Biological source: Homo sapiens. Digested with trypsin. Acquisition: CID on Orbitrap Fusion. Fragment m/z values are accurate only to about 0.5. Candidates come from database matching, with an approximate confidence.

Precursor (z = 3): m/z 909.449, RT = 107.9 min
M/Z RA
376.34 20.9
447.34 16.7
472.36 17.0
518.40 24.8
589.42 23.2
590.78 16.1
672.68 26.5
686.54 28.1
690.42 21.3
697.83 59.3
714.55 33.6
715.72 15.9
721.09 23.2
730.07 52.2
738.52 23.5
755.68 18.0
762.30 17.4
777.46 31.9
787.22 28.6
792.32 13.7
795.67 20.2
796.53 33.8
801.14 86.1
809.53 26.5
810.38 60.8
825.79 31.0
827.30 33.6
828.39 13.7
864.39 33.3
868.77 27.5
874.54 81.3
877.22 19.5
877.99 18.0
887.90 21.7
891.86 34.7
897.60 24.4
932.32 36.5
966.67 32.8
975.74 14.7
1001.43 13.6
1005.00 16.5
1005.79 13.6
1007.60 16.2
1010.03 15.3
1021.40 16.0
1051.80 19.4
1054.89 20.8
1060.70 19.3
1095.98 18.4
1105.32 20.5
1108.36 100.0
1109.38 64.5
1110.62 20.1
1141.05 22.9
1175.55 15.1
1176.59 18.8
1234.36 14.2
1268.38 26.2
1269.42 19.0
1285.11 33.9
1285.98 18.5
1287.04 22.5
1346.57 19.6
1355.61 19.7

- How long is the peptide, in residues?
  20 residues.

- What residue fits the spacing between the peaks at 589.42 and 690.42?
  Gap: 101.00 | Match: threonine (T) | Residue mass: 101.05

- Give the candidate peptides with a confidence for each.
  [+229.1629]-ELLELSC[+57.0215]C[+57.0215]HSC[+57.0215]PFSSTAAAK[+229.1629] - confident, 99%

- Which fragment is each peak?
  y_9 = 1108.36, y_9 M+1 = 1109.38, b_10++ = 730.07, b_13++ = 932.32, b_5 or y_13++ = 827.30, b_4 or y_17+++ = 714.55, y_7 = 864.39, y_6 = 777.46, y_10 = 1268.38, y_3 = 518.40, y_4 = 589.42, y_5 = 690.42, y_1 = 376.34, b_17++ = 1105.32, y_11 = 1355.61, y_10 M+1 = 1269.42, b_17-H2O++ = 1095.98, b_2 = 472.36, y_2 = 447.34, b_15-H2O++ = 1010.03, b_14++ = 975.74, b_8 = 1234.36

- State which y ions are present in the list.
  y1, y2, y3, y4, y5, y6, y7, y9, y10 and y11.